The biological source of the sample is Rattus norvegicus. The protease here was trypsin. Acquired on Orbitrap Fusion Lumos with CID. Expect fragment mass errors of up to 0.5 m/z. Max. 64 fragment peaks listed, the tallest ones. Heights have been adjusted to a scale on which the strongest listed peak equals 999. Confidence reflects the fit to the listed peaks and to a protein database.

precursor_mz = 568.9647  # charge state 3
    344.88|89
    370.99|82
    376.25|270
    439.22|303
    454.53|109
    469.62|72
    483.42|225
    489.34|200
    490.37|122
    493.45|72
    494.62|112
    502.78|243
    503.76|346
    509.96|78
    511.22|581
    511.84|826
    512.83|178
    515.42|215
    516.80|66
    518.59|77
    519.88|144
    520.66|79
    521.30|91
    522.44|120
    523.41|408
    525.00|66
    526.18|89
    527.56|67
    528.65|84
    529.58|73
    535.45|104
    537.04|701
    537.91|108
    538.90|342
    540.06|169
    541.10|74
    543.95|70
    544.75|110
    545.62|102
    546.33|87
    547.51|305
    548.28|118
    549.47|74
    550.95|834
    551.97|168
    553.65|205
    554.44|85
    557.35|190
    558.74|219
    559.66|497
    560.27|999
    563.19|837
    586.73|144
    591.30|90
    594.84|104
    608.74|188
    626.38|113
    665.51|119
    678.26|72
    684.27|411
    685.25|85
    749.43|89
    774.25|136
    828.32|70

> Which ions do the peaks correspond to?
376.25 is y1 +K(+229.16), 489.34 is y2 +L, 439.22 is y5++ +HNH, 511.22 is y7++ +SG, 684.27 is b4, 828.32 is b6 +SG, 483.42 is b7++ +H, 608.74 is b9++ +NH, 665.51 is b10++ +L, 626.38 is y3 or y9++, 563.19 is prec-H2O+++, 685.25 is b4 isotope

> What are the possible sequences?
(+229.16)-HSDDSGHNHLK(+229.16), confident

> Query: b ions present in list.
b4, b6, b7, b9 and b10.